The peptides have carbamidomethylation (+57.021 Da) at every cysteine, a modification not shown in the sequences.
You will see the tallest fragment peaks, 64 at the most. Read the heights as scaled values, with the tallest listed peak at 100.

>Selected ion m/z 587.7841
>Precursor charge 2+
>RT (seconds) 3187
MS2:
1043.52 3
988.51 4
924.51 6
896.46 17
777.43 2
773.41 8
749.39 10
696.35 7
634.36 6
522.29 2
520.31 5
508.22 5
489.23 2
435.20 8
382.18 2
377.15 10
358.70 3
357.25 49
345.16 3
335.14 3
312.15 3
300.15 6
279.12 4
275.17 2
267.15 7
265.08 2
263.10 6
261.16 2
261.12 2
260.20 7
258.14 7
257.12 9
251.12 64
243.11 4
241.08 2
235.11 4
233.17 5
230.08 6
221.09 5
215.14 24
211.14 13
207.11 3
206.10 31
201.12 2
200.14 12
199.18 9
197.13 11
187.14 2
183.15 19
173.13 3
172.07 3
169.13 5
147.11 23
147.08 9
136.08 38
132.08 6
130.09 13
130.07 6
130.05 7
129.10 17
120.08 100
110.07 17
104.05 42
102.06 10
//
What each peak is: 147.11 -> y1 +K, 260.20 -> y2 +I, 357.25 -> y3 +P, 520.31 -> y4 +Y, 634.36 -> y5 +N, 749.39 -> y6 +D, 896.46 -> y7 +F, 1043.52 -> y8 +F, 279.12 -> b2 +MF, 129.10 -> y1-H2O, 130.09 -> y1-NH3, 251.12 -> a2, 183.15 -> internal PI-CO, 211.14 -> internal PI, 230.08 -> internal DN, 235.11 -> internal FD-CO, 261.12 -> internal YP, 263.10 -> internal FD, 377.15 -> internal FDN, 104.05 -> immonium M, 120.08 -> immonium F, 136.08 -> immonium Y
Proposed peptide: MFFDNYPIK [99%]
PTMs: none
Elemental formula: C57H79N11O14S
Calculated monoisotopic mass: 1173.5529 Da
From protein: Carboxylesterase (TPE_0784, S5ZT34)
Residues: 13-21
Precursor neutral mass: 1173.554 Da
Termini: one end was not made by the enzyme

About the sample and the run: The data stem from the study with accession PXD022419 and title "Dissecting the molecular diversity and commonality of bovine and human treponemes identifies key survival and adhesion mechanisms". Conditions of this sample: organism: Treponema pedis; material: cell pellet. Enzymatic digestion was performed using trypsin. Measured on Q Exactive.